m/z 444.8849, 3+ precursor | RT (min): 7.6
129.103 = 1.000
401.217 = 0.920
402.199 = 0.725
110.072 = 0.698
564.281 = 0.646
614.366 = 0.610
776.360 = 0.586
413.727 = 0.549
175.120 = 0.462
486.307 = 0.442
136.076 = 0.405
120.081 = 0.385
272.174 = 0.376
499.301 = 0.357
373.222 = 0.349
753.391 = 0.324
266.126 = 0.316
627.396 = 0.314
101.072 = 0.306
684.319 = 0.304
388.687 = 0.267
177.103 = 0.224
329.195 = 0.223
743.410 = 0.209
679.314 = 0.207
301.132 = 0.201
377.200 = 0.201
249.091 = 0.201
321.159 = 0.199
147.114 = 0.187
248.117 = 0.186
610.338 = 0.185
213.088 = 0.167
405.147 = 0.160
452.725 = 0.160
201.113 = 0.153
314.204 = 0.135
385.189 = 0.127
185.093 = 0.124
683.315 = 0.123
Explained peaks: y(1) +R at 175.120; y(3) +PE at 401.217; y(3)^2 at 201.113; y(4) +Y at 564.281; y(5) +D at 679.314; y(6) +P at 776.360; y(6)^2 at 388.687; y(7)^2 +K at 452.725; y(9)^3 +HY at 402.199; b(3) +GAH at 266.126; b(7)^2 at 385.189; b(3)-H2O at 248.117; a(2) at 101.072; H immonium at 110.072; Y immonium at 136.076
Best candidate: GAHYKPDYPER
Conf.: 0.99
Chemical formula: C60H85N17O18; Explained intensity: 45%; Bonds covered: 8 of 10; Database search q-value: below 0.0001; Protein's organism: Acididesulfobacillus acetoxydans; Order taken from the database: G1-A2, P9-E10

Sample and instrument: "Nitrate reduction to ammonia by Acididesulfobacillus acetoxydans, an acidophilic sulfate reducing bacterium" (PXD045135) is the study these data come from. Sample source (organism): Acididesulfobacillus acetoxydans. Digestion protease: trypsin. Instrument used: Orbitrap Exploris 480. Fragmentation used: HCD.